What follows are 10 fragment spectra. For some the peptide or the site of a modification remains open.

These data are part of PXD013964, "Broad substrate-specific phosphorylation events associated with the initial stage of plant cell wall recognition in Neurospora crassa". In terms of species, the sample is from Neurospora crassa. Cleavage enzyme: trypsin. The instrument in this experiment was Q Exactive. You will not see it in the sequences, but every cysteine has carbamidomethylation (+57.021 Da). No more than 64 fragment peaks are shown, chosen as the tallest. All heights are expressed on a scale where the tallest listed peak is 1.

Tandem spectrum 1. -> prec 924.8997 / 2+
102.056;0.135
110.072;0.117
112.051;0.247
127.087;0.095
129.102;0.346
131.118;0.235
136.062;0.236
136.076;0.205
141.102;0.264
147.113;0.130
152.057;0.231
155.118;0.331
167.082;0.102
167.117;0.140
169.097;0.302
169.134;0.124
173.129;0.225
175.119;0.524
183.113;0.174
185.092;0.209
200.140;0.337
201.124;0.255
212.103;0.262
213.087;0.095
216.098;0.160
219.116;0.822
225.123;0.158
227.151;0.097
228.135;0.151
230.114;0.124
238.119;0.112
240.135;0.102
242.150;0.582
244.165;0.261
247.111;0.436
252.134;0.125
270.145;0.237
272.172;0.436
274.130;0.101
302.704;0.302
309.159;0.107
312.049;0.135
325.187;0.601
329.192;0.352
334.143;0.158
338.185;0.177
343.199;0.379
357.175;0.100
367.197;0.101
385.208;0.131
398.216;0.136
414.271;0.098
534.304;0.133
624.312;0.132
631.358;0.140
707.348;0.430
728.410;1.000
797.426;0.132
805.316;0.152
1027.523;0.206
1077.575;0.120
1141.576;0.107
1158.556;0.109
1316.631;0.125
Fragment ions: 175.119 is y1 +R | 338.185 is y2 +Y | 534.304 is y4 +PV | 631.358 is y5 +P | 728.410 is y6 +P | 247.111 is b2 +M[Oxidation]V | 334.143 is b3 +S | 797.426 is y7-H3PO4 | 1027.523 is y9-H3PO4 | 1158.556 is y10-H3PO4 | 1316.631 is y12-H3PO4 | 183.113 is b2-CH4SO | 270.145 is b3-CH4SO | 219.116 is a2 | 102.056 is immonium E | 136.076 is immonium Y
Best candidate: M[Oxidation]VSTGTMTES[Phospho]PPPVYR
Confidence: 0.95
PTMs: oxidation on M1 and phosphorylation on S10; Precursor error: +0.7 ppm; Organism: Neurospora crassa

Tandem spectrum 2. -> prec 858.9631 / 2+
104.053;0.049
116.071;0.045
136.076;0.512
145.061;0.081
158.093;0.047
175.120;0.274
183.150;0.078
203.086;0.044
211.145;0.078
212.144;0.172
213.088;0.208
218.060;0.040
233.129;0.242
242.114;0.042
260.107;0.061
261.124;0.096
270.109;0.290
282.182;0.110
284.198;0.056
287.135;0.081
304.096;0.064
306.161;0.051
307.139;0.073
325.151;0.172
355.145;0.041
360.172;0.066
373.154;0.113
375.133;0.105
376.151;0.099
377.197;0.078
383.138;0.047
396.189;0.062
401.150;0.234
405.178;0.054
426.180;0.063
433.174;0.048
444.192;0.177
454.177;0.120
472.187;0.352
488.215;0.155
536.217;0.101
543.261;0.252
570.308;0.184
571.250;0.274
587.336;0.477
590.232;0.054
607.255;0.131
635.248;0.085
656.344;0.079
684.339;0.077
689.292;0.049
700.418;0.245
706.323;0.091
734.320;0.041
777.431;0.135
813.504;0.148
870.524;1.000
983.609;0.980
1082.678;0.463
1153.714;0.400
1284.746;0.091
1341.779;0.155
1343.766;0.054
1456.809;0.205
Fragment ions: nothing assigned
Best candidate: no reliable match

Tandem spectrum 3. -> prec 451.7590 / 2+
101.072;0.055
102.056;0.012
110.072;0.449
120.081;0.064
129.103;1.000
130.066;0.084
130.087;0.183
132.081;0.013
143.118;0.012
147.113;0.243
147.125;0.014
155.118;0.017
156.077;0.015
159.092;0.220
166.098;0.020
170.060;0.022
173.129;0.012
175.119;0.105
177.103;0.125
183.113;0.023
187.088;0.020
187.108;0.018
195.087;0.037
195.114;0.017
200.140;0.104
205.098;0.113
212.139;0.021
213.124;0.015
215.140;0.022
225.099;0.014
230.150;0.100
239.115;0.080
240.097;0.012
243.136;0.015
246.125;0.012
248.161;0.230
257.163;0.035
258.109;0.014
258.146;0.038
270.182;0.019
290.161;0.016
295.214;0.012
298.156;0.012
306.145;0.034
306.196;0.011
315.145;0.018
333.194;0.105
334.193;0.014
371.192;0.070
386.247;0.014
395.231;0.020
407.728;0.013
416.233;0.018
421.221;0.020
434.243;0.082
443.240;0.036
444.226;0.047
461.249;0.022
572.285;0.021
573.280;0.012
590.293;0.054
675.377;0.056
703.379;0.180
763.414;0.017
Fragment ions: 147.113 is y1 +K | 333.194 is y2 +W | 461.249 is y3 +Q | 590.293 is y4 +E | 703.379 is y5 +L | 200.140 is b2 +AK | 129.103 is y1-H2O | 130.087 is y1-NH3 | 444.226 is y3-NH3 | 572.285 is y4-H2O | 407.728 is y6-NH3(2+) | 183.113 is b2-NH3 | 295.214 is b3-H2O | 213.124 is b4-NH3(2+) | 443.240 is precursor-NH3(2+) | 371.192 is internal LEQ | 101.072 is immonium Q | 102.056 is immonium E | 159.092 is immonium W
Best candidate: AKLEQWK
Confidence: 0.95
PTMs: none; Precursor error: +1.4 ppm; Organism: Neurospora crassa

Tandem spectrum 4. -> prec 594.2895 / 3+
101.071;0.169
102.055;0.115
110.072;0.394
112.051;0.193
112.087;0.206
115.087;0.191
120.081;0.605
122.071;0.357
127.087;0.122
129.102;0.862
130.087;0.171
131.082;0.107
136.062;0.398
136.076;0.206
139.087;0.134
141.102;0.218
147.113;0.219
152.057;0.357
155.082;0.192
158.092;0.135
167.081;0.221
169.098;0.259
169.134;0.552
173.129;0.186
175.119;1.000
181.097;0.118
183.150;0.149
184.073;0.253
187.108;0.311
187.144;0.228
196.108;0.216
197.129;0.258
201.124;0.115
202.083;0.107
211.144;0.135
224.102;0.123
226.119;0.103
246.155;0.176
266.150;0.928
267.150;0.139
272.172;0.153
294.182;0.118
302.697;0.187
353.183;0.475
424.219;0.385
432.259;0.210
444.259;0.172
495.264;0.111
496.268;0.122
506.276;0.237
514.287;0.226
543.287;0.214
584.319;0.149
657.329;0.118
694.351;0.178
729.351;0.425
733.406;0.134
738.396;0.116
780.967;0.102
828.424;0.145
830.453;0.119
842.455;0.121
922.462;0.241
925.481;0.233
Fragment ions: nothing assigned
Best candidate: none found

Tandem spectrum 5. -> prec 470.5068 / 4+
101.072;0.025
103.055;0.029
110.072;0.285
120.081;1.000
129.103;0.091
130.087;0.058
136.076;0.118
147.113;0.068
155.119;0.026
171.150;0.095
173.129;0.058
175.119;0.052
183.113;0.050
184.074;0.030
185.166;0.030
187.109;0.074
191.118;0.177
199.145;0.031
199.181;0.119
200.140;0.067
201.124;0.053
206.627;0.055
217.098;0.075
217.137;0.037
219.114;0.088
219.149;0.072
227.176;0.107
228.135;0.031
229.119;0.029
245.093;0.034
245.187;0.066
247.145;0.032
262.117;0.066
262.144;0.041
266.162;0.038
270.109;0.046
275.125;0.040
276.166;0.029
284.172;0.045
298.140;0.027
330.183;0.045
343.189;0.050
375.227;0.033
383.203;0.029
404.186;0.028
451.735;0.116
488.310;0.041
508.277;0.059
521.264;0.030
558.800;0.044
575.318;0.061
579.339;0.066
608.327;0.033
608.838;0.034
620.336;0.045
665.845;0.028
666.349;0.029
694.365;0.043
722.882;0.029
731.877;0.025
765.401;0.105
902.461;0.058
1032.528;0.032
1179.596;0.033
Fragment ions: 147.113 is y1 +K | 284.172 is y2 +H | 731.877 is y11(2+) | 219.114 is b2 +AF | 129.103 is y1-H2O | 130.087 is y1-NH3 | 266.162 is y2-H2O | 694.365 is y5-NH3 | 722.882 is y11-H2O(2+) | 191.118 is a2 | 171.150 is internal VV-CO | 199.145 is internal VV | 219.149 is internal FV-CO | 247.145 is internal FV | 101.072 is immonium Q | 110.072 is immonium H | 120.081 is immonium F | 136.076 is immonium Y
Best candidate: AFVVFTSYRPWLQHK
Confidence: 0.50

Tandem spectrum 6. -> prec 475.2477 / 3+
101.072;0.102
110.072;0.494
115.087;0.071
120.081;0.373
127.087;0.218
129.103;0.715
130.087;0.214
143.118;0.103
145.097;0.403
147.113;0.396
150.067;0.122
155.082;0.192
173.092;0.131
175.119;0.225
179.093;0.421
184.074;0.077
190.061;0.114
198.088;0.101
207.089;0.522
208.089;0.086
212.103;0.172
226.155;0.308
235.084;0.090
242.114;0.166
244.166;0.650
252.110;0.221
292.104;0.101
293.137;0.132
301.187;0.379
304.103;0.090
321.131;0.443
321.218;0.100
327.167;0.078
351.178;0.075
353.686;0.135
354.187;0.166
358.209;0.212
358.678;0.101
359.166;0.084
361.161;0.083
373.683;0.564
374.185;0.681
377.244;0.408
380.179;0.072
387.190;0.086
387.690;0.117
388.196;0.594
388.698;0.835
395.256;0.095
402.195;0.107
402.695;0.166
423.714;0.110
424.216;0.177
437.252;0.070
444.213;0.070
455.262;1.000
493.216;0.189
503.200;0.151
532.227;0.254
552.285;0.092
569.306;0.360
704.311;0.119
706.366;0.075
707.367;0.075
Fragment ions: nothing assigned
Best candidate: unknown

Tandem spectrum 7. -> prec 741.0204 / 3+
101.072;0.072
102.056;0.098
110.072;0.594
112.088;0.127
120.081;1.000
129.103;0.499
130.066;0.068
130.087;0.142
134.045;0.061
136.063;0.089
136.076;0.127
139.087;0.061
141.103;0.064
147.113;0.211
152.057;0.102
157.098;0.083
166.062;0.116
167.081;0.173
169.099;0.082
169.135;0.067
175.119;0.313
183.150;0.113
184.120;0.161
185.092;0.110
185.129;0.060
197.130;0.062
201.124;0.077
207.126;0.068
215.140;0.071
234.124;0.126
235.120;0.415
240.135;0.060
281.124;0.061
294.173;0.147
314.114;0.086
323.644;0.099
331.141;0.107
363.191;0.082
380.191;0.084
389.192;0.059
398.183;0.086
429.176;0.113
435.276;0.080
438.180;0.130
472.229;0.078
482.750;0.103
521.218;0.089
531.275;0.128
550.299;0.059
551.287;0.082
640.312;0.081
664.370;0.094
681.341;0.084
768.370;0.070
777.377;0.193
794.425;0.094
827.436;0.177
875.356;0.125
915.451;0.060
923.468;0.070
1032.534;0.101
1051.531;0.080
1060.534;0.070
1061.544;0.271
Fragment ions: nothing assigned
Best candidate: no peptide assigned

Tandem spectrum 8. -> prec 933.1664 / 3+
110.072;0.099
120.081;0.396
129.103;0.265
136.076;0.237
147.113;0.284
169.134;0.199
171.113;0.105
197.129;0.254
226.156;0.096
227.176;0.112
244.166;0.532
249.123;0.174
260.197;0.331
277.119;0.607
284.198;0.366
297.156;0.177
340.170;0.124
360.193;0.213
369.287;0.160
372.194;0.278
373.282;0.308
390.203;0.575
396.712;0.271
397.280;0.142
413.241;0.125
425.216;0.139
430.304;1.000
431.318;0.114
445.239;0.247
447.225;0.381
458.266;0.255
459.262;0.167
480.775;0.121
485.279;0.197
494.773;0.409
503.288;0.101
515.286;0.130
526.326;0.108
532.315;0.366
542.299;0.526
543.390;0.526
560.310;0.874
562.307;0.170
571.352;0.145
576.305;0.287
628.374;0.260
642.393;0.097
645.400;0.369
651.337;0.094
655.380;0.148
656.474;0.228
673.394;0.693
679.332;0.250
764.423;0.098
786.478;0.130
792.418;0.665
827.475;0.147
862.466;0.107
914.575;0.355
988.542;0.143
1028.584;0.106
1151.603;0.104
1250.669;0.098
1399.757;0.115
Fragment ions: nothing assigned
Best candidate: none found

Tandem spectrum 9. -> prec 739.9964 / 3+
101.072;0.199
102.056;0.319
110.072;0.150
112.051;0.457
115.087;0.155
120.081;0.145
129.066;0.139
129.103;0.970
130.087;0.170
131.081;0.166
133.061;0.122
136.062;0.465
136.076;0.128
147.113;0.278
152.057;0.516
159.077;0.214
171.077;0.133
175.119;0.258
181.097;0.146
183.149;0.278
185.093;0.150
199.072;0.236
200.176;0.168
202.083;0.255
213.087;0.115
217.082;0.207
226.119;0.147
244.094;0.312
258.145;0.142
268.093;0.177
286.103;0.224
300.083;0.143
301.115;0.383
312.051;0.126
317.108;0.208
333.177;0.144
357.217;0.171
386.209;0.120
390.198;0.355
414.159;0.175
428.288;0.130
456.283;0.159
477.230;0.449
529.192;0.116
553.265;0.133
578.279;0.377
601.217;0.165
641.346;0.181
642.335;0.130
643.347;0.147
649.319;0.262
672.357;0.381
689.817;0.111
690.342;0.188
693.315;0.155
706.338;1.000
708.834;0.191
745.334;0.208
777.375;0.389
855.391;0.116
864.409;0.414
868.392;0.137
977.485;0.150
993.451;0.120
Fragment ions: nothing assigned
Best candidate: unassigned

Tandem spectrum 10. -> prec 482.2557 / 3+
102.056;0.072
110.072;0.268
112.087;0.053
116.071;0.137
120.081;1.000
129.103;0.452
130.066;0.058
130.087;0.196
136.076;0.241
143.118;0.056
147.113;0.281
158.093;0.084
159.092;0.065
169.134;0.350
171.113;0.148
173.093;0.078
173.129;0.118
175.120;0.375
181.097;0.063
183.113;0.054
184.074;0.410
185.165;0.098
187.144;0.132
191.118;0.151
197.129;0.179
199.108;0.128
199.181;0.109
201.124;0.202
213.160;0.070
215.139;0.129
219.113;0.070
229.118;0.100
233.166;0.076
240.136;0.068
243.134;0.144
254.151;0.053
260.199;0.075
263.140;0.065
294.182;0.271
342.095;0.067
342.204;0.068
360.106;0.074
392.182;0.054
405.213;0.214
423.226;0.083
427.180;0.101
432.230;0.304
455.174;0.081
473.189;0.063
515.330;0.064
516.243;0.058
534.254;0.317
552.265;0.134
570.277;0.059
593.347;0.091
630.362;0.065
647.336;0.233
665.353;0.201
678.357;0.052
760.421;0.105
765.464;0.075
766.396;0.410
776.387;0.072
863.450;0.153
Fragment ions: nothing assigned
Best candidate: no reliable match